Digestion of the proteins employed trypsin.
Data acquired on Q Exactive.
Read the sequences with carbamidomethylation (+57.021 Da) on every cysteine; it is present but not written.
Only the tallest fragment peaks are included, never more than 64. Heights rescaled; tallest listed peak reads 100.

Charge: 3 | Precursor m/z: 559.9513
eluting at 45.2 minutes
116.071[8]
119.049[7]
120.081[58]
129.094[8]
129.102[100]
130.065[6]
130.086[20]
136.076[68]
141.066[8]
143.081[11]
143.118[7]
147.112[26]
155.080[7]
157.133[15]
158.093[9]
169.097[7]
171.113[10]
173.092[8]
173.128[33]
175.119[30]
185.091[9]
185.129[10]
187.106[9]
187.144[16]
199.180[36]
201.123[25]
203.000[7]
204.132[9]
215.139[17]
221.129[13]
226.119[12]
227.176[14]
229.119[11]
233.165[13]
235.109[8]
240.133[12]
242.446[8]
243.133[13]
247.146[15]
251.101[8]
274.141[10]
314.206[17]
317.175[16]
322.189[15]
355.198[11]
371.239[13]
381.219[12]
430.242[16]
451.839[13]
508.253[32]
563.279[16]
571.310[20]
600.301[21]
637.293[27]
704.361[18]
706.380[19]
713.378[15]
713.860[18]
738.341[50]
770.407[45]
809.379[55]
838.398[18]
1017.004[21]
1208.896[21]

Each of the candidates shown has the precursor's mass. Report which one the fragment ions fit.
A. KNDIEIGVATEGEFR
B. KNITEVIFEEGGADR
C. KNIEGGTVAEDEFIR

A = KNDIEIGVATEGEFR.

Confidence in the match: very strong, 99%
Fragment assignments: 120.081 is immonium F | 158.093 is y1-NH3 | 175.119 is y1 | 226.119 is y3 2+ | 322.189 is y2 | 508.253 is y4 | 600.301 is b5 | 637.293 is y5 | 713.378 is b6 | 738.341 is y6 | 770.407 is b7 | 809.379 is y7